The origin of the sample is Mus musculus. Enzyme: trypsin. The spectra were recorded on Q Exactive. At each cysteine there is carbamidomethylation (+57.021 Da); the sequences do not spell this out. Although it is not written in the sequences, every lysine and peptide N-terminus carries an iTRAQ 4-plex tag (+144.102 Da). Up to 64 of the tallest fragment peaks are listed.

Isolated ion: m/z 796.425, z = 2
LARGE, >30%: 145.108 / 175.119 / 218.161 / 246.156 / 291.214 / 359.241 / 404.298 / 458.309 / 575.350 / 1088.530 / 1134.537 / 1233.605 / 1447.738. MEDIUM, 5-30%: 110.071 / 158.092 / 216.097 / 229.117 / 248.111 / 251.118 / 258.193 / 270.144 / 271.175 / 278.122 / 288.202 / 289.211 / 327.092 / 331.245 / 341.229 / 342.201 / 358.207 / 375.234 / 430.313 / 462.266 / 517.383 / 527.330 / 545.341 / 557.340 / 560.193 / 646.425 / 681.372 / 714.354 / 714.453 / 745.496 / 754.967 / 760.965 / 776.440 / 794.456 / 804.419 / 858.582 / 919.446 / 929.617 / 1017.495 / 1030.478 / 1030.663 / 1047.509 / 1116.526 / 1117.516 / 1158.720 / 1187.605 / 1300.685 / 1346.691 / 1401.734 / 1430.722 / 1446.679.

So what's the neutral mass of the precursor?
The m/z less the proton mass (1.00728), all multiplied by 2, is 1590.835 Da.

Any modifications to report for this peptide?
Yes, it carries formylation on S6.

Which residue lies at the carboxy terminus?
Residue: arginine (R).

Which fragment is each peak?
175.119 [y1 +R]; 288.202 [y2 +L]; 375.234 [y3 +S]; 462.266 [y4 +S]; 575.350 [y5 +L]; 804.419 [y7 +ND]; 919.446 [y8 +S(+27.99)]; 1047.509 [y9 +Q]; 1134.537 [y10 +S]; 1233.605 [y11 +V]; 1346.691 [y12 +L]; 246.156 [b1 +T]; 359.241 [b2 +L]; 458.309 [b3 +V]; 545.341 [b4 +S]; 1017.495 [b8]; 158.092 [y1-NH3]; 271.175 [y2-NH3]; 358.207 [y3-NH3]; 557.340 [y5-H2O]; 1030.478 [y9-NH3]; 1116.526 [y10-H2O]; 1117.516 [y10-NH3]; 341.229 [b2-H2O]; 527.330 [b4-H2O]; 218.161 [a1]; 331.245 [a2]; 430.313 [a3]; 216.097 [internal SQ]; 229.117 [internal DL]; 145.108 [cleaved tag]

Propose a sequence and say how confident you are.
TLVSQS(+27.99)NDLSSLR [good]

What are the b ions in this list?
b1, b2, b3, b4 and b8.

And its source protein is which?
Sperm acrosome-associated protein 9 (Spaca9, Q7TPM5), residues 102 to 114.

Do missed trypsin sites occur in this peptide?
No site was missed.